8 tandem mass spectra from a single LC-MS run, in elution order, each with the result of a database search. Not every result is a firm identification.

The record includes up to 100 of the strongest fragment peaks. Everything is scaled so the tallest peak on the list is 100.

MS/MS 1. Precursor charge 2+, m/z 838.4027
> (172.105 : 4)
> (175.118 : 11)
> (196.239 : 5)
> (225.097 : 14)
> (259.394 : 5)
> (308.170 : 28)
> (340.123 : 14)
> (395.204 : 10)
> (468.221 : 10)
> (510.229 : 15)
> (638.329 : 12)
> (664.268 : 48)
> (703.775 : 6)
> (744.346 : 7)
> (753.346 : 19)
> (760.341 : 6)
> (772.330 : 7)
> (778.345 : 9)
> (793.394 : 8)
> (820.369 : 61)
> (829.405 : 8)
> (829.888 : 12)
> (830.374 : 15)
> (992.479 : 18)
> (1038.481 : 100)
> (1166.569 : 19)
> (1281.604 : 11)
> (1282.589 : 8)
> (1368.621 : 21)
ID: VAHSDKPGS[Formyl]TSTASFR
P(correct): 10%
Other contenders: VAHSDKPGSTS[Formyl]TASFR (confidence 10%); VAHSDKPGSTSTAS[Formyl]FR (confidence 10%); none of these (confidence 70%)
Annotation (top candidate): 175.118 = y1, 225.097 = int(HS), 308.170 = b3, 340.123 = int(HSD), 395.204 = b4, 468.221 = int(HSDK), 510.229 = b5, 638.329 = b6, 744.346 = y14-18(2+), 753.346 = y14(2+), 829.405 = precursor-18(2+), 829.888 = precursor-17(2+), 1038.481 = y10, 1166.569 = y11, 1281.604 = y12, 1368.621 = y13

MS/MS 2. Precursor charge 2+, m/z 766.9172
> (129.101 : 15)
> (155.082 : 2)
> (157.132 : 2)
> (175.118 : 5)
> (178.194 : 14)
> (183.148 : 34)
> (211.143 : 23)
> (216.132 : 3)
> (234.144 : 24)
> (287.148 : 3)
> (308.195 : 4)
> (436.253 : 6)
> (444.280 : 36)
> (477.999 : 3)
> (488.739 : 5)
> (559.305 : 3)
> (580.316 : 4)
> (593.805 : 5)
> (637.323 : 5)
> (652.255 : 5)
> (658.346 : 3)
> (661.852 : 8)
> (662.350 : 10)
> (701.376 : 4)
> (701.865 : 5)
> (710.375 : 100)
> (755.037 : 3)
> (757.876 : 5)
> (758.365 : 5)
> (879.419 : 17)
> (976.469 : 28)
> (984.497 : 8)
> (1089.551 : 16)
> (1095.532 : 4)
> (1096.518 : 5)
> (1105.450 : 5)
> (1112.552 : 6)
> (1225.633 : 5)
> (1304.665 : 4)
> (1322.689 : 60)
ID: IPPLQAD[Dehydrated]KEDPISK
P(correct): 75%
Other contenders: IPPLQADKE[Dehydrated]DPISK (confidence 5%); IPPLQADKED[Dehydrated]PISK (confidence 5%)
Annotation (top candidate): 129.101 = y1-18, 183.148 = a2, 211.143 = b2, 216.132 = y2-18, 234.144 = y2, 308.195 = b3, 436.253 = int(PPLQ), 444.280 = y4, 559.305 = y5, 593.805 = b11(2+), 661.852 = y12(2+), 662.350 = y12(2+) isotope, 701.865 = y13-17(2+), 710.375 = y13(2+), 984.497 = y9, 1089.551 = b10, 1095.532 = y10-17, 1112.552 = y10, 1225.633 = y11, 1322.689 = y12

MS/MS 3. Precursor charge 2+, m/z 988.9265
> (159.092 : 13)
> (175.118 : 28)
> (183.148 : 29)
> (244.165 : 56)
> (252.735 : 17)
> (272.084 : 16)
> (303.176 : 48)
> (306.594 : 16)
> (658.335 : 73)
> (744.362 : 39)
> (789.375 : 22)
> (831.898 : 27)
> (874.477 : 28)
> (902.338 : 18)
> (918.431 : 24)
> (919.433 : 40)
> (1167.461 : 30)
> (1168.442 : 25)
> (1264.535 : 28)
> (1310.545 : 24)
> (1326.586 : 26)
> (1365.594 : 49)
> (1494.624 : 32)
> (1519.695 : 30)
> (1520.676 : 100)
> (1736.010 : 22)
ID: VGYYETD[Dehydrated]NYTMPSPAMR
P(correct): 25%
Other contenders: VGYYETDNYT[Dehydrated]MPSPAMR (confidence 10%); none of these (confidence 65%)
Annotation (top candidate): 175.118 = y1, 658.335 = y6, 789.375 = y7, 1264.535 = y11, 1365.594 = y12, 1494.624 = y13

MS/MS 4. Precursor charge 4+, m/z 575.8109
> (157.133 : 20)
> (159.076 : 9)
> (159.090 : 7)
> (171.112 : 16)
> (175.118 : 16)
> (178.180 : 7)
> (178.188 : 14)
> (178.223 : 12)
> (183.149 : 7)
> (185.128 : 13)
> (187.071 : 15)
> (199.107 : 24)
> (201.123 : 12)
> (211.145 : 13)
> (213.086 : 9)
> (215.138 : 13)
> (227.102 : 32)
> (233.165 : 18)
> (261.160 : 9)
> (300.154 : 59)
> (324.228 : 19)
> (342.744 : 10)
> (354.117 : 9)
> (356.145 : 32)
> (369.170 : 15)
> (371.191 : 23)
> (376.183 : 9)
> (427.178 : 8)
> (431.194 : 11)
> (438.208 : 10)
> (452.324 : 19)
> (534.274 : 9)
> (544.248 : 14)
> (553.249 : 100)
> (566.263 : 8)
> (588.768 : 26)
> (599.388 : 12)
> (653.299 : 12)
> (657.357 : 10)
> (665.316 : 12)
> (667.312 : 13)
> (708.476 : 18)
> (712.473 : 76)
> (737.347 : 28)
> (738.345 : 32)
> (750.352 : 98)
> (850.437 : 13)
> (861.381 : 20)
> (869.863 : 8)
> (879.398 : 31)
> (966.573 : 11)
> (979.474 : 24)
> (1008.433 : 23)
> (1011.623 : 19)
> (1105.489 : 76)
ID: FLKPLLIGELAPEEPSQD[Dehydrated]HGK
P(correct): 85%
Other contenders: none of these (confidence 15%)
Annotation: 157.133 = int(LA-28), 159.076 = int(GE-28), 171.112 = int(IG), 183.149 = int(PL-28), 185.128 = int(LA), 187.071 = int(GE), 199.107 = int(PE-28), 211.145 = int(PL), 227.102 = int(PE), 233.165 = a2, 261.160 = b2, 300.154 = int(IGE), 324.228 = int(PLL), 356.145 = int(PEE), 369.170 = y10(3+), 371.191 = int(GELA), 431.194 = y8-18(2+), 438.208 = y4, 452.324 = int(LKPL), 544.248 = y10-18(2+), 553.249 = y10(2+), 566.263 = y5, 588.768 = y11(2+), 599.388 = b5, 653.299 = y6, 712.473 = b6, 738.345 = y14(2+), 750.352 = y7, 861.381 = y8-18, 879.398 = y8, 1008.433 = y9, 1011.623 = b9, 1105.489 = y10

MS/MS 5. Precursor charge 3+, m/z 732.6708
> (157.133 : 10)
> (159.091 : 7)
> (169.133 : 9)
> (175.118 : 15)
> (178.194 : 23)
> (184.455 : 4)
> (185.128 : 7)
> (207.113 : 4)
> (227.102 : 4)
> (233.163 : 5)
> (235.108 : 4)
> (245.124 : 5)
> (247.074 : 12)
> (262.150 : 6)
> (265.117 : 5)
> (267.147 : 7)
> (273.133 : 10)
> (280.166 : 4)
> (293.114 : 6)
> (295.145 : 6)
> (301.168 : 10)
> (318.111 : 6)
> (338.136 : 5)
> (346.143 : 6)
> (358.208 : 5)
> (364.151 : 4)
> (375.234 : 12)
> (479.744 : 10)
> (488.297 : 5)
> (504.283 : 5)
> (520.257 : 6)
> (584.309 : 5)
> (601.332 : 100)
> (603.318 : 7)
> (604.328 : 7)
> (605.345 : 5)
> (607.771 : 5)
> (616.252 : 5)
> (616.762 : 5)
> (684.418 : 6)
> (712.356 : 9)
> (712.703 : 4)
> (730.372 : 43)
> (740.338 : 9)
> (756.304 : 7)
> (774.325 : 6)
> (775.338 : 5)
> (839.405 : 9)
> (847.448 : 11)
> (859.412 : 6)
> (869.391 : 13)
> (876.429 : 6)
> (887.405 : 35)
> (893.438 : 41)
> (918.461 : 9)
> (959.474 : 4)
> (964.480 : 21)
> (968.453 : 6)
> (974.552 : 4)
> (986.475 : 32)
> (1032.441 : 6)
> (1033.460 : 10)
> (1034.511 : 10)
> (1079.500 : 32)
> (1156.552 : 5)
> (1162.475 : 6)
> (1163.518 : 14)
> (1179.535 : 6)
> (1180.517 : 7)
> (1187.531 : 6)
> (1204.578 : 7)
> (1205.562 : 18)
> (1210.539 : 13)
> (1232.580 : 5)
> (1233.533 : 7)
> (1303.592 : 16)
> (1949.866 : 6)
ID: FFD[Dehydrated]HSGTLVMDAYEPEISR
P(correct): 60%
Other contenders: FFDHSGT[Dehydrated]LVMDAYEPEISR (confidence 15%); FFDHS[Dehydrated]GTLVMDAYEPEISR (confidence 15%); none of these (confidence 10%)
Annotation (top candidate): 175.118 = y1, 207.113 = int(AY-28), 227.102 = int(EP), 235.108 = int(AY), 245.124 = y2-17, 247.074 = int(MD), 262.150 = y2, 265.117 = b4(2+), 267.147 = a2, 293.114 = int(YE), 295.145 = b2, 301.168 = y5(2+), 318.111 = int(MDA), 346.143 = int(VMD), 358.208 = y3-17, 364.151 = int(AYE), 375.234 = y3, 504.283 = y4, 584.309 = y5-17, 601.332 = y5, 607.771 = b11-18(2+), 616.252 = b5, 616.762 = b11(2+), 712.356 = y6-18, 730.372 = y6, 756.304 = b7-18, 774.325 = b7, 859.412 = a8, 869.391 = b8-18, 887.405 = b8, 893.438 = y7, 964.480 = y8, 968.453 = b9-18, 986.475 = b9, 1079.500 = y9, 1210.539 = y10, 1303.592 = b12

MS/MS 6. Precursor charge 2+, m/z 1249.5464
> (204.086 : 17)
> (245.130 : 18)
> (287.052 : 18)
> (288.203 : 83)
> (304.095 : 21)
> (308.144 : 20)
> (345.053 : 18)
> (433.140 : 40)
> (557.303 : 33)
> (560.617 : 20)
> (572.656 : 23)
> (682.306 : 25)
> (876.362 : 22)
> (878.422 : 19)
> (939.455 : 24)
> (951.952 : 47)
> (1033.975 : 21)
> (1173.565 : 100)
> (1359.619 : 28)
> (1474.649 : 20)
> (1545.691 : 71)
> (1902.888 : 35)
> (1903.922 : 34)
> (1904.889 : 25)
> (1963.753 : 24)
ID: DGMEYPFIGEGEPHVD[Dehydrated]GEPGDLR
P(correct): 35%
Other contenders: none of these (confidence 65%)
Annotation: 245.130 = int(PF), 288.203 = y2, 304.095 = b3, 433.140 = b4, 557.303 = y5, 939.455 = y9, 951.952 = y18(2+), 1173.565 = y11, 1359.619 = y13, 1545.691 = y15, 1902.888 = y18

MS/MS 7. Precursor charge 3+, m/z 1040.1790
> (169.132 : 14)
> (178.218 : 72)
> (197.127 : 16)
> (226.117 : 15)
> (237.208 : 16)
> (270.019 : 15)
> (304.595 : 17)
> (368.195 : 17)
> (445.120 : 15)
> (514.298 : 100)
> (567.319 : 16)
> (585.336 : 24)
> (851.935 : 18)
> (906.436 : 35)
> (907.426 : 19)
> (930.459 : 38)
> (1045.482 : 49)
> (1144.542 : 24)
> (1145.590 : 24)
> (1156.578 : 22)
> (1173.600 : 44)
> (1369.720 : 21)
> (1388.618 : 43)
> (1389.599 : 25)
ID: NSREYVR[Deamidated]PGLPVTFIDEVDSEEAPQAAK
P(correct): 75%
Other contenders: NSR[Deamidated]EYVRPGLPVTFIDEVDSEEAPQAAK (confidence 15%)
Annotation (top candidate): 169.132 = int(PV-28), 197.127 = int(PV), 226.117 = int(PQ), 368.195 = int(APQA), 514.298 = y5, 585.336 = y6, 906.436 = b7, 930.459 = y9, 1045.482 = y10, 1144.542 = y11, 1156.578 = b10-17, 1173.600 = b10, 1369.720 = b12, 1388.618 = y13

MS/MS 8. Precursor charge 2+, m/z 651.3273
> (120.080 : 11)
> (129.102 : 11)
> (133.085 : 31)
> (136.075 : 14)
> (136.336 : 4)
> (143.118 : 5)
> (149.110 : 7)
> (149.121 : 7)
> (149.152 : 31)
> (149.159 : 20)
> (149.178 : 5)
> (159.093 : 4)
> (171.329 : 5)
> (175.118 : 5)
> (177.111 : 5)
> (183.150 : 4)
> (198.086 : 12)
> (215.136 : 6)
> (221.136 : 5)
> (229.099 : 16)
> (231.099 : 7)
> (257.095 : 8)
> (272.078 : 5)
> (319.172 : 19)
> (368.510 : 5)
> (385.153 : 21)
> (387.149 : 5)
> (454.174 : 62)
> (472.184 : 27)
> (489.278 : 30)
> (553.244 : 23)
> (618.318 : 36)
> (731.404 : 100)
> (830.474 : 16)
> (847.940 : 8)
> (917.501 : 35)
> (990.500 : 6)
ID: C[Pyro-carbamidomethyl]LQSVLEGLGSR
P(correct): 75%
Other contenders: none of these (confidence 25%)
Annotation: 175.118 = y1, 229.099 = a2, 257.095 = b2, 319.172 = y3, 385.153 = b3, 454.174 = b4-18, 472.184 = b4, 489.278 = y5, 553.244 = b5-18, 618.318 = y6, 731.404 = y7, 830.474 = y8, 917.501 = y9

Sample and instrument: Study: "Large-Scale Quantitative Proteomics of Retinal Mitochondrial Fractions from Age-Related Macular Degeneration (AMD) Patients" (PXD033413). The sample was taken from Homo sapiens. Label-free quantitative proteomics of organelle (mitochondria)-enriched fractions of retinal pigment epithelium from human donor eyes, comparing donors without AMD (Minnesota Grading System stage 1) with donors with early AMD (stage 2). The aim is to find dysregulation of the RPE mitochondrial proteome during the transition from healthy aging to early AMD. Experimental condition: material: retinal pigment epithelium, organelle-enriched fraction; clinical group: no AMD (Minnesota Grading System stage 1). Enzyme: trypsin. Data were collected on Orbitrap Fusion Lumos.